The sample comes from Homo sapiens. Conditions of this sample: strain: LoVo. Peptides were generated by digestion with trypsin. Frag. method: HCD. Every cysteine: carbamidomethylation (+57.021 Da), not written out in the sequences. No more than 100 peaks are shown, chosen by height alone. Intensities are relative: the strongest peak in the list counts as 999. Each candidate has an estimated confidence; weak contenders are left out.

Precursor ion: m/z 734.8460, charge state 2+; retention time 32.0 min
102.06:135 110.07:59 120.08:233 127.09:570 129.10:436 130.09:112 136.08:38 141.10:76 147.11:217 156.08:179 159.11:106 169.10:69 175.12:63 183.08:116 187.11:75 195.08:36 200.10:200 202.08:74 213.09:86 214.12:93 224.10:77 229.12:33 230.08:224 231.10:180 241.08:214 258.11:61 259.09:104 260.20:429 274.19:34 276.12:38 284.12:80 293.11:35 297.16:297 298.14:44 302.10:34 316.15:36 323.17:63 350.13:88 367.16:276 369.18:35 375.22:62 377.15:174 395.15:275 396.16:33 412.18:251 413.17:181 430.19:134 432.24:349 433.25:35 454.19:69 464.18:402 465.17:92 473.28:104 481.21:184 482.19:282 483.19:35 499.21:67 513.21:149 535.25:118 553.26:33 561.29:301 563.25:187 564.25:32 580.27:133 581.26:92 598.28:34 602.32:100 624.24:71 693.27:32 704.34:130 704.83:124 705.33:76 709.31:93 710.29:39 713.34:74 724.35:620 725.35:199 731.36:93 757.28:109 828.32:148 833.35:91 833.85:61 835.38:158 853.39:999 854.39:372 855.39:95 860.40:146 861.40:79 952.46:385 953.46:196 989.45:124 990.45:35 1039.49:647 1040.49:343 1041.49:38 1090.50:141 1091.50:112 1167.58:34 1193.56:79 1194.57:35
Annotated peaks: 147.11 is y1 +K, 260.20 is y2 +L, 375.22 is y3 +D, 432.24 is y4 +G, 561.29 is y5 +E, 724.35 is y6 +Y, 853.39 is y7 +E, 952.46 is y8 +V, 1039.49 is y9 +S, 259.09 is b2 +EE, 430.19 is b3 +K[Carbamyl], 129.10 is y1-H2O, 130.09 is y1-NH3, 835.38 is y7-H2O, 1193.56 is y10-NH3, 241.08 is b2-H2O, 412.18 is b3-H2O, 413.17 is b3-NH3, 499.21 is b4-H2O, 598.28 is b5-H2O, 102.06 is a1, 231.10 is a2, 159.11 is internal SV-CO, 169.10 is internal SV-H2O, 187.11 is internal SV, 229.12 is internal VE, 293.11 is internal EY, 302.10 is internal EGD, 316.15 is internal SVE, 350.13 is internal YEG, 136.08 is Imm-Y, 433.25 is y4 iso1, 725.35 is y6 iso1, 854.39 is y7 iso1, 855.39 is y7 iso2, 953.46 is y8 iso1, 1040.49 is y9 iso1, 1041.49 is y9 iso2, 1194.57 is y10-NH3 iso1
Match: EEK[Carbamyl]SVEYEGDLK
Match confidence: 0.98
Share of listed intensity explained: 52%
Bond coverage: 10 of 11
Organism: Homo sapiens
Order taken from the database: none